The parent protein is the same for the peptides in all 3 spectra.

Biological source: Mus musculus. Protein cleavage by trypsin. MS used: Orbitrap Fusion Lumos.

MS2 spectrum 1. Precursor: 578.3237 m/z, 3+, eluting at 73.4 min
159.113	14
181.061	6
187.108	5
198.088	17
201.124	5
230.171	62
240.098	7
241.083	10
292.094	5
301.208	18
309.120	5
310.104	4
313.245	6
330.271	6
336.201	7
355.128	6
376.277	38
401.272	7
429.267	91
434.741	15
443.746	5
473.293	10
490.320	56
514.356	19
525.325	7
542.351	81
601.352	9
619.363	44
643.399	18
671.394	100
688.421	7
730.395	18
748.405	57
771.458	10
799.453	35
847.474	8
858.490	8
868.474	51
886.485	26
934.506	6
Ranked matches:
- [+229.1629]-AQLEQSVEENK[+229.1629] [very strong, 99%]
Assigned peaks:
b4	671.394
b2	429.267
b3	542.351
intact tag	230.171
y4	748.405
y2	490.320
b6-H2O	868.474
y3	619.363
y1	376.277
b5	799.453
b6	886.485
a3	514.356
a4	643.399
y4-H2O	730.395
b1	301.208
internal-SV-CO	159.113
y2-NH3	473.293
a5	771.458
y3-H2O	601.352
a6	858.490
y5	847.474
a2	401.272
b3-NH3	525.325
y6	934.506
internal-SV	187.108

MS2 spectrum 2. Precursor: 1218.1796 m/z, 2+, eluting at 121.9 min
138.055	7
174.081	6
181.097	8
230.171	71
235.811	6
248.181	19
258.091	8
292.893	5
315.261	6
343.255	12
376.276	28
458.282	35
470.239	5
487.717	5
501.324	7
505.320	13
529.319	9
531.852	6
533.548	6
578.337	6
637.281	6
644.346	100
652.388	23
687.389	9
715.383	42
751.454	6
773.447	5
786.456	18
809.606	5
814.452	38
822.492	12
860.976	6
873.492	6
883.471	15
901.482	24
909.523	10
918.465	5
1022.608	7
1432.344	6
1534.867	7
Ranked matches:
- [+229.1629]-LDADAVSPTVSQLSAVFEK[+229.1629] [very strong, 99%]
Assigned peaks:
b4	644.346
intact tag	230.171
b5	715.383
b6	814.452
b2	458.282
y1	376.276
b7	901.482
y3	652.388
a6	786.456
b7-H2O	883.471
y2	505.320
b1	343.255
y5	822.492
y6	909.523
a5	687.389
b3	529.319
y7	1022.608
a3	501.324
y12	1534.867
a1	315.261
y4	751.454
a7	873.492

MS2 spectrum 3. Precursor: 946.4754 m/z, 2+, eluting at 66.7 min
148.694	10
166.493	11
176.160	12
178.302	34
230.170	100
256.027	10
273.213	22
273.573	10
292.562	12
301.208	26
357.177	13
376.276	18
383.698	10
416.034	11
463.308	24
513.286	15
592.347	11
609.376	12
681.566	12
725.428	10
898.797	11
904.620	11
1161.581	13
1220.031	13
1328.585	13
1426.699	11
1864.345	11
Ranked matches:
- [+229.1629]-APDM[+15.9949]APEEVDESK[+229.1629] [very strong, 99%]
Assigned peaks:
intact tag	230.170
b1	301.208
y2	463.308
a1	273.213
y1	376.276
b3	513.286
y8	1161.581
y3	592.347

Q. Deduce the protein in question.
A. Neurabin-2 (Ppp1r9b, Q6R891).

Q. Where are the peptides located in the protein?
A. LDADAVSPTVSQLSAVFEK (199-217), APDMAPEEVDESK (371-383), AQLEQSVEENK (707-717).

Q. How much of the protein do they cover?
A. Sequence coverage: 43/817 residues, 5%.